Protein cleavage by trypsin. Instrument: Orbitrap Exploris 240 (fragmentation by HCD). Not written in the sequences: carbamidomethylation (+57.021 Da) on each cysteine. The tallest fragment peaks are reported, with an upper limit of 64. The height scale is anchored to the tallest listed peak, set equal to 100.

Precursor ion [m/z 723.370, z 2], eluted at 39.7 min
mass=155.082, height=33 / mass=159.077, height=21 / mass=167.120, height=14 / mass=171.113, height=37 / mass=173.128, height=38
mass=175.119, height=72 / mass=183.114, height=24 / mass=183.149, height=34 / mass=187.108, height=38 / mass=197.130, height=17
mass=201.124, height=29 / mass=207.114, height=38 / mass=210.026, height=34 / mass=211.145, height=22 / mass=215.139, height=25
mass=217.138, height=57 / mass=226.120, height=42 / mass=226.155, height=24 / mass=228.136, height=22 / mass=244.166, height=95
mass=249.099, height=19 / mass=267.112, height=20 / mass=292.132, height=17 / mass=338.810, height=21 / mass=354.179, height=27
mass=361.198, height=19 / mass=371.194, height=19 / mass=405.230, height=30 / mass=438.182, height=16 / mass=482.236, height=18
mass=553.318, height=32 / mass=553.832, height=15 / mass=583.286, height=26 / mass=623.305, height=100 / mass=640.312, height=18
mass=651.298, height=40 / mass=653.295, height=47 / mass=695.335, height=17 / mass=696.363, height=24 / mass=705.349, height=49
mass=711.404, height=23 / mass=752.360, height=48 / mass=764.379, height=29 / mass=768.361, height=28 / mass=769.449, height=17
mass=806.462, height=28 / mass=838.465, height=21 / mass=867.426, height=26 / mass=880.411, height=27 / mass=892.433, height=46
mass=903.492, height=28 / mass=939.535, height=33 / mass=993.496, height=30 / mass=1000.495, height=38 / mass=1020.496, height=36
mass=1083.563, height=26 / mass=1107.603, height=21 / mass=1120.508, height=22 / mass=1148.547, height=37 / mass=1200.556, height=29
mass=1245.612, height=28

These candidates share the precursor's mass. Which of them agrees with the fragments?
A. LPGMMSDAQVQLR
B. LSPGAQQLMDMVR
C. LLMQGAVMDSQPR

Answer: B, LSPGAQQLMDMVR.

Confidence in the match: near certain
Peak annotations: [(173.128, "a2"), (175.119, "y1"), (183.114, "b2-H2O"), (201.124, "b2"), (226.120, "internal PGA"), (354.179, "internal PGAQ"), (405.230, "y3"), (482.236, "internal PGAQQ"), (623.305, "y11++"), (651.298, "y5"), (764.379, "y6"), (892.433, "y7"), (1020.496, "y8"), (1148.547, "y10"), (1245.612, "y11")]